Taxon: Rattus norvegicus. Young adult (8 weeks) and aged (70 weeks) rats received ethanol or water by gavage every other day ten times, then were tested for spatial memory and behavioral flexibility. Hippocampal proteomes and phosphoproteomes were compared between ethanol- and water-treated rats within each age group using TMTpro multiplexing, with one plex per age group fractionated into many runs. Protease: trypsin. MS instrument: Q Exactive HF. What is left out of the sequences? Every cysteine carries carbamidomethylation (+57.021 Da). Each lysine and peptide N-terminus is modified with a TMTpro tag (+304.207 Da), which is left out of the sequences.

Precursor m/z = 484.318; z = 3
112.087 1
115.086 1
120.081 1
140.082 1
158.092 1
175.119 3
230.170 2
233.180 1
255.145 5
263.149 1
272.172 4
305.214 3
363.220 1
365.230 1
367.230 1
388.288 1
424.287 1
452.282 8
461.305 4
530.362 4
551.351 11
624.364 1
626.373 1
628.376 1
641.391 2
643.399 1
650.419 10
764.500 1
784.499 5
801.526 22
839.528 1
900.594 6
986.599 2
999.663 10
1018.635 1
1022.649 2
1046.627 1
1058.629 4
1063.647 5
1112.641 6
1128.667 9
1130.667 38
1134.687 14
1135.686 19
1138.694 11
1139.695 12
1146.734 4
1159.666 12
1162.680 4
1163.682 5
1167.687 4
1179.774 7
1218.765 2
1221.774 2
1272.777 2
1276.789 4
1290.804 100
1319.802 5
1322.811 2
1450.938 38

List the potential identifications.
* FVVPKPR (99%)

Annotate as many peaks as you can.
precursor at 1450.938; y4 at 801.526; b2 at 551.351; y6 at 999.663; b3 at 650.419; b1 at 452.282; b5 at 1179.774; y5 at 900.594; y4-NH3 at 784.499; y2-NH3 at 255.145; y2 at 272.172; y1 at 175.119; tag ion at 305.214; a1 at 424.287; imm R-NH3 at 112.087; imm F at 120.081; y1-NH3 at 158.092